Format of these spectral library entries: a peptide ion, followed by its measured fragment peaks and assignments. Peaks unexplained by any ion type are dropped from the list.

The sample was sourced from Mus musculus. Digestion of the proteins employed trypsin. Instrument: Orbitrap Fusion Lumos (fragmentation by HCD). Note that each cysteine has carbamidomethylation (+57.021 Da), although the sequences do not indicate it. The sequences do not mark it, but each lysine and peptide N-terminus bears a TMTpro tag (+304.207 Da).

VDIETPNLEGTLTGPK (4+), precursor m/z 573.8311
102.055 168 E immonium
159.077 46 internal GT
212.103 384 internal PN
215.140 45 internal TL
243.134 52 internal IE
274.690 999 y2^2+
303.201 219 y3^2+
305.215 119 whole tag
325.187 169 internal PNL
376.288 51 a1
404.283 169 b1
426.235 62 internal TPNL
451.320 787 y1
454.229 140 internal PNLE
519.311 789 b2
548.374 801 y2
604.397 78 a3
605.396 528 y3
612.302 104 internal PNLEGT
632.395 489 b3
688.433 91 y4-H2O
706.443 274 y4
733.443 89 a4
761.437 786 b4
819.533 72 y5
834.492 53 a5
844.472 196 b5-H2O
862.484 525 b5
977.599 53 y7
1073.585 95 b7
Chance of being right: 99%

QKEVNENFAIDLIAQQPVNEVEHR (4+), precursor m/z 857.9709
101.071 37 Q immonium
120.081 118 F immonium
175.119 87 y1
200.103 50 internal AQ
229.119 32 internal EV
244.093 37 internal NE
257.125 34 internal QQ
300.155 30 internal AID
312.178 146 y2
328.161 29 internal AQQ
440.214 29 internal PVNE
441.221 41 y3
490.252 55 y8^2+
497.814 117 b3^2+
540.289 71 y4
545.769 32 y9-NH3^2+
547.348 204 b4^2+
604.369 155 b5^2+
668.890 196 b6^2+
669.331 44 y5
725.912 499 b7^2+
783.375 111 y6
799.446 399 b8^2+
826.451 76 b9-NH3^2+
834.965 568 b9^2+
882.440 49 y7
891.508 117 b10^2+
940.014 32 b11-H2O^2+
940.508 84 b11-NH3^2+
949.020 999 b11^2+
962.470 50 y8-NH3
979.497 770 y8
1005.563 158 b12^2+
1062.107 31 b13^2+
1090.533 78 y9-NH3
1107.555 136 y9
1218.584 59 y10-NH3
1235.612 93 y10
1289.628 30 y11-NH3
1306.651 173 y11
1419.738 37 y12
Chance of being right: 99%

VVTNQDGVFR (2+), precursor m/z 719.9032
120.081 56 F immonium
175.119 276 y1
305.161 134 y2-NH3
305.214 210 whole tag
376.288 122 a1
404.283 266 b1
478.277 999 y4
503.353 130 b2
604.398 81 b3
835.405 52 y7
936.453 121 y8
961.529 146 b6
1018.546 161 b7
1035.524 283 y9
Chance of being right: 99%

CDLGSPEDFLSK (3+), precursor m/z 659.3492
120.081 556 F immonium
305.214 342 whole tag
451.321 844 y1
538.353 999 y2
580.272 272 b2
651.441 311 y3
693.357 161 b3
750.378 205 b4
809.417 129 a5
819.401 200 b5-H2O
837.409 709 b5
1178.536 137 b8
1179.536 146 b8 iso1
Chance of being right: 99%

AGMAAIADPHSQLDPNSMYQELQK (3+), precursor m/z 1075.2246
110.071 94 H immonium
207.124 125 internal PH-CO
235.119 573 internal PH
305.215 149 whole tag
348.257 100 a1
376.251 234 b1
450.209 100 internal PHSQ
451.320 251 y1
564.311 217 b3
579.377 221 y2
620.330 146 b10^2+
635.350 269 b4
678.322 194 internal PHSQLD
692.465 197 y3
706.386 602 b5
819.471 146 b6
890.510 110 b7
949.567 111 y5
1005.537 999 b8
1112.617 92 y6
Chance of being right: 90%

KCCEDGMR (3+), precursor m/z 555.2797
158.092 73 y1-NH3
175.119 356 y1
305.215 146 whole tag
363.181 999 y3
369.262 65 b1^2+
478.208 92 y4
529.296 48 b3^2+
593.815 56 b4^2+
651.329 219 b5^2+
679.838 175 b6^2+
880.515 51 b2-NH3
927.309 73 y7
Chance of being right: 99%